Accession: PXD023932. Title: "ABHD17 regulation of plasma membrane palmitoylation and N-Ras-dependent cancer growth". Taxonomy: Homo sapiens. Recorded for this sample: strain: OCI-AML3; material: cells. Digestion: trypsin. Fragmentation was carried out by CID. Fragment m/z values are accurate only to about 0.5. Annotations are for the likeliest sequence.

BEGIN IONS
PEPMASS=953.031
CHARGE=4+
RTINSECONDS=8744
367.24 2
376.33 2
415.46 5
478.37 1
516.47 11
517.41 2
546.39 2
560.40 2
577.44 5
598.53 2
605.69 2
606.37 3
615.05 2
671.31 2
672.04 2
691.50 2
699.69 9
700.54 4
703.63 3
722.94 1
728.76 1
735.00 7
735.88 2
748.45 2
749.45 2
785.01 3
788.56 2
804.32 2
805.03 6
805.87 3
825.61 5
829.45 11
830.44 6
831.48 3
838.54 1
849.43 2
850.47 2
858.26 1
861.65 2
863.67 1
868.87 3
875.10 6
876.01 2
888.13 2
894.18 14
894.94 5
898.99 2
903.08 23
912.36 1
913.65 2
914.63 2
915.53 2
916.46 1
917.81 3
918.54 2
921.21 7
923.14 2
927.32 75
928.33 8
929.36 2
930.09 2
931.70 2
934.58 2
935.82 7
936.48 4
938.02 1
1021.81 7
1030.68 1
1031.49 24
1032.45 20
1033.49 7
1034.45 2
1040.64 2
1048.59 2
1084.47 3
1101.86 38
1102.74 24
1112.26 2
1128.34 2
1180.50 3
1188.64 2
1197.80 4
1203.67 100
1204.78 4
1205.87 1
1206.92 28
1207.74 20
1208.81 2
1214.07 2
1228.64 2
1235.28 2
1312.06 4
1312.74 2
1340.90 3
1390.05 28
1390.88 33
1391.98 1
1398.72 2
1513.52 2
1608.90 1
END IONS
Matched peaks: 748.45 y5+, 934.58 y7+ +DA, 1031.49 y8+ +P, 516.47 y8++, 1101.86 b16++, 1206.92 b18++ +PL, 1312.06 b20++ +PL, 1390.05 b22++ +GV, 699.69 y12++ or b11++
Top candidate: [TMT6plex]-SQLETPETLLGSTEEK[TMT6plex]PLPLGVPDAGMK[TMT6plex]PS - 0.99
Modifications: a TMT 6/10/11-plex tag on the N-terminus, a TMT 6/10/11-plex tag on K16 and a TMT 6/10/11-plex tag on K28
Theoretical neutral mass: 3808.0788 Da
Intensity explained: 21%
Cleavages seen: 6 of 29
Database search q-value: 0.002
From protein: Tumor necrosis factor receptor superfamily member 1B (TNFRSF1B, P20333)
Measured neutral mass: 3808.095 Da
Order not shown by the fragments: S1-K16, P17-L18, P19-L20, G21-V22, D24-A25, G26-S30